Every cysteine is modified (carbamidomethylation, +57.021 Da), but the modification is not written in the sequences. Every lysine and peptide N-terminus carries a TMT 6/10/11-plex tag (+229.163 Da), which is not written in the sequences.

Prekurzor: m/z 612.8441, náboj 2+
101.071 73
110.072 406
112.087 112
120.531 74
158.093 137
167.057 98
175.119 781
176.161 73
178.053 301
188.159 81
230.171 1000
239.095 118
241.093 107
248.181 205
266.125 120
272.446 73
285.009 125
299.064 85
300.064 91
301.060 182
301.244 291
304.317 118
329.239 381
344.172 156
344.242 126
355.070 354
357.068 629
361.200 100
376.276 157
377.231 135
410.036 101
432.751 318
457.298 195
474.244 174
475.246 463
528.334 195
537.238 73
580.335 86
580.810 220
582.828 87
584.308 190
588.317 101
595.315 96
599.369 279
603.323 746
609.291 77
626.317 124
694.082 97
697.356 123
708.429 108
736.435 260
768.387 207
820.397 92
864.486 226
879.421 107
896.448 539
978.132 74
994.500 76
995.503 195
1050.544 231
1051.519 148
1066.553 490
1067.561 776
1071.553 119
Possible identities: {"VQAAHQWR": "high"}
Modifications: only the fixed ones | Formula: C52[13C]4H86N17[15N]O13 | Theoretical neutral mass: 1223.6726 Da | Precursor error: +0.8 ppm | Intensity explained: 43% | Bond coverage: 7 of 7 | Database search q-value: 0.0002 | Neutral mass: 1223.674 Da | Order not fixed by the main ion series: none
Labelled peaks: 101.071 (imm. Q), 110.072 (imm. H), 112.087 (imm. R-NH3), 158.093 (y1-NH3), 175.119 (y1), 230.171 (cleaved tag), 301.244 (a1), 329.239 (b1), 344.172 (y2-NH3), 361.200 (y2), 432.751 (b6++), 457.298 (b2), 528.334 (b3), 599.369 (b4), 609.291 (y4-NH3), 626.317 (y4), 697.356 (y5), 736.435 (b5), 768.387 (y6), 864.486 (b6), 879.421 (y7-NH3), 896.448 (y7)

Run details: Sample source (organism): Rattus norvegicus. Conditions of this sample: material: adenohypophysis; multiplexed conditions: negative control and GnRH (gonadorelin) treated. The protein sample was treated with trypsin for digestion. The fragmentation method was HCD, and the measurements were made on Q Exactive HF.